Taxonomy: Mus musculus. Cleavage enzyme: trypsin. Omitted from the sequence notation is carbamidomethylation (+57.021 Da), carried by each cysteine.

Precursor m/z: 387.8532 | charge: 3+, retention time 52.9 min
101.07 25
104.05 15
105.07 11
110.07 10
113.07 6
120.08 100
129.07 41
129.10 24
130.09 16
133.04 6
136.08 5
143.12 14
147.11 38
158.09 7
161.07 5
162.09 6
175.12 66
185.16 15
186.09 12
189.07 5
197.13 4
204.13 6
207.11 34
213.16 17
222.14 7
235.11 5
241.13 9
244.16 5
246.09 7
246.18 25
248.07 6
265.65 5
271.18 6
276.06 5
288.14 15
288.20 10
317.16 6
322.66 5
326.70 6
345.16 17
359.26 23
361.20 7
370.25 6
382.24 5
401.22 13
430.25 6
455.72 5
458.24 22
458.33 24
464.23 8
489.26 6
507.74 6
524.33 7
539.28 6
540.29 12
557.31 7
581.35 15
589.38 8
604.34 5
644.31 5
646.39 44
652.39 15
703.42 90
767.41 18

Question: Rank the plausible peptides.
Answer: FSCDAGHVLR (0.99)

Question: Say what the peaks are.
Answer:
- 175.12: y1
- 288.20: y2
- 524.33: y4
- 581.35: y5
- 652.39: y6
- 326.70: y6²⁺
- 767.41: y7
- 464.23: y8²⁺
- 507.74: y9²⁺
- 235.11: b2
- 158.09: y1-NH3
- 271.18: y2-NH3
- 370.25: y3-NH3
- 455.72: y8-NH3²⁺
- 207.11: a2
- 110.07: immonium H
- 120.08: immonium F
- 133.04: immonium C(cam)
Likely also present: AGGMVLVK, charge 2, m/z 387.73; its peaks: b2 129.07, y1 147.11, b3 186.09, y2 246.18, y3 359.26, y4 458.33, y5 589.38, y6 646.39, y7 703.42